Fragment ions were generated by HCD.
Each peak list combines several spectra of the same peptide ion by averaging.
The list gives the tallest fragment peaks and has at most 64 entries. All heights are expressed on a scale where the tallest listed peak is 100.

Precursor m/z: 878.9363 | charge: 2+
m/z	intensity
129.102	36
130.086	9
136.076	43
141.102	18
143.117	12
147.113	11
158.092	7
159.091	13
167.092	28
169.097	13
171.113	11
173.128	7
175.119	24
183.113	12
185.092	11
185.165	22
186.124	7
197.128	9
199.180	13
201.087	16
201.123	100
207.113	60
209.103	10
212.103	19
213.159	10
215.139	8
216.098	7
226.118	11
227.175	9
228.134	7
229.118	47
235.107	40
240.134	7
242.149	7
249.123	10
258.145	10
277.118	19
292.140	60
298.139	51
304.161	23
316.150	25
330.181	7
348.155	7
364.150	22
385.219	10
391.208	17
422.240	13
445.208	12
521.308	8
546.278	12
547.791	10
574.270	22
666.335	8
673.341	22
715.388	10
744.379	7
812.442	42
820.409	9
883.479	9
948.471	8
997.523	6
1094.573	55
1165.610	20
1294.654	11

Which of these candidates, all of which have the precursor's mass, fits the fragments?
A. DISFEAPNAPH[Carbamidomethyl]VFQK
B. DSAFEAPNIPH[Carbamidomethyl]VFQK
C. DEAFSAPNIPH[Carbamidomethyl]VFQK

Result: A, DISFEAPNAPH[Carbamidomethyl]VFQK. Matched b and y ions: 13 for A, 5 for B and 6 for C.

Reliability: 99%
Fragment ions:
| m/z | ion |
|---|---|
| 147.113 | y1 |
| 422.240 | y3 |
| 521.308 | y4 |
| 715.388 | y5 |
| 812.442 | y6 |
| 883.479 | y7 |
| 997.523 | y8 |
| 1094.573 | y9 |
| 547.791 | y9²⁺ |
| 1165.610 | y10 |
| 1294.654 | y11 |
| 229.118 | b2 |
| 316.150 | b3 |
| 129.102 | y1-H2O |
| 130.086 | y1-NH3 |
| 258.145 | y2-NH3 |
| 298.139 | b3-H2O |
| 445.208 | b4-H2O |
| 201.123 | a2 |
| 348.155 | int FEA |
| 364.150 | int SFE |
| 391.208 | int PH[Carbamidomethyl]V |
| 574.270 | int PNAPH[Carbamidomethyl] |
| 666.335 | int PH[Carbamidomethyl]VFQ |
| 673.341 | int PNAPH[Carbamidomethyl]V |